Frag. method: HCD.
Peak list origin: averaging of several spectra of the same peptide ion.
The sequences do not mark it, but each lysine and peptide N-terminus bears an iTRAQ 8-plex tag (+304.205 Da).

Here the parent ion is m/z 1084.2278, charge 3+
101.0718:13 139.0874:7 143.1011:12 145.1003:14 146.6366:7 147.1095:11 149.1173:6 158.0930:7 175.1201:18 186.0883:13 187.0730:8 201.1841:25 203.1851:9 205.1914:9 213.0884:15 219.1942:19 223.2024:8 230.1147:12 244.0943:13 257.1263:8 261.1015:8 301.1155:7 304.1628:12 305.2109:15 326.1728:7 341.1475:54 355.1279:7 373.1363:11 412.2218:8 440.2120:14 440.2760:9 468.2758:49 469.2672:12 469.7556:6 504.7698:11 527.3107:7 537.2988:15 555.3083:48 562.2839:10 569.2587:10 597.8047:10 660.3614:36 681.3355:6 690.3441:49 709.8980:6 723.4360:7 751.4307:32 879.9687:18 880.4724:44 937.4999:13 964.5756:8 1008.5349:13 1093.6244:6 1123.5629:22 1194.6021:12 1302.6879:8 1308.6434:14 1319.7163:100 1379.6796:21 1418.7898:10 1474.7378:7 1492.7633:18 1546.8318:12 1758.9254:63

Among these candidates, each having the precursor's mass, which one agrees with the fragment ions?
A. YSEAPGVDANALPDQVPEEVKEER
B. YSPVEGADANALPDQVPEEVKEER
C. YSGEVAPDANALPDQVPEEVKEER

B, that is, YSPVEGADANALPDQVPEEVKEER. Totals of matched b and y ions: 19 for A, 22 for B and 19 for C.

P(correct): 0.99
Peak assignments: y1 at 175.1201 | y2 at 304.1628 | y5 at 964.5756 | y6 at 1093.6244 | y8 at 1319.7163 | y8++ at 660.3614 | y9 at 1418.7898 | y9++ at 709.8980 | y10 at 1546.8318 | y12 at 1758.9254 | y12++ at 879.9687 | b1 at 468.2758 | b2 at 555.3083 | b4 at 751.4307 | b5 at 880.4724 | b6 at 937.4999 | b7 at 1008.5349 | b8 at 1123.5629 | b9 at 1194.6021 | b10 at 1308.6434 | b11 at 1379.6796 | b12 at 1492.7633 | y1-NH3 at 158.0930 | y8-NH3 at 1302.6879 | b2-H2O at 537.2988 | b12-H2O at 1474.7378 | a1 at 440.2760 | a2 at 527.3107 | a4 at 723.4360 | int(AN) at 186.0883 | int(EG) at 187.0730 | int(PD) at 213.0884 | int(DQ) at 244.0943 | int(ANA) at 257.1263 | int(DAN) at 301.1155 | int(PVE) at 326.1728 | int(PDQ) at 341.1475 | int(EGAD) at 373.1363 | int(PDQV) at 440.2120 | int(PVEGAD) at 569.2587 | Q immonium at 101.0718 | tag ion at 305.2109